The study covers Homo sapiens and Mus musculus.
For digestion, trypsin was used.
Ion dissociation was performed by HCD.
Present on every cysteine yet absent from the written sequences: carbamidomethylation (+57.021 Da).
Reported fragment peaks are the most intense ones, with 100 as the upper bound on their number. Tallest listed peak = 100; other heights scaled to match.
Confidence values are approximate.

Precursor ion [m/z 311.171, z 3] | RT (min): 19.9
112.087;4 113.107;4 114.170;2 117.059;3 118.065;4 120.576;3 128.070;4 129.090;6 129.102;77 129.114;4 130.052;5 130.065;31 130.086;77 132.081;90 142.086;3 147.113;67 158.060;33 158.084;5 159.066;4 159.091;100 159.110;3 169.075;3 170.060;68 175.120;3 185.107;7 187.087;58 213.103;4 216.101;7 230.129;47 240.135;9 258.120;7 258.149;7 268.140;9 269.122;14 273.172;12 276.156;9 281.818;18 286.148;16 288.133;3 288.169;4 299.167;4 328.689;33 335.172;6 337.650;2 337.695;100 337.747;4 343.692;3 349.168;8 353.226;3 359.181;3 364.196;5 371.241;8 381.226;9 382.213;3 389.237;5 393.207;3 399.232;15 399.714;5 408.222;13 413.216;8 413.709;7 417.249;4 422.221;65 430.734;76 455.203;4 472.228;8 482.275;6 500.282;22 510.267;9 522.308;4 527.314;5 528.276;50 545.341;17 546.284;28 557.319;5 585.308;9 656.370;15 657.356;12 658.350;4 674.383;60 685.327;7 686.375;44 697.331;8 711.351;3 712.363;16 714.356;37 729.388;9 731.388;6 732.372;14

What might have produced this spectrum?
AWERLEK
Match probability: 0.99

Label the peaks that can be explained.
147.113 [y1] | 276.156 [y2] | 389.237 [y3] | 545.341 [y4] | 273.172 [y4++] | 674.383 [y5] | 337.695 [y5++] | 430.734 [y6++] | 258.120 [b2] | 393.207 [b6++] | 129.102 [y1-H2O] | 130.086 [y1-NH3] | 258.149 [y2-H2O] | 656.370 [y5-H2O] | 657.356 [y5-NH3] | 328.689 [y5-H2O++] | 422.221 [y6-NH3++] | 230.129 [a2] | 268.140 [ER-H2O internal] | 286.148 [ER internal] | 381.226 [ERL-H2O internal] | 399.232 [ERL internal] | 472.228 [WER internal] | 528.276 [ERLE internal] | 112.087 [imm. R-NH3] | 129.114 [imm. R] | 159.091 [imm. W]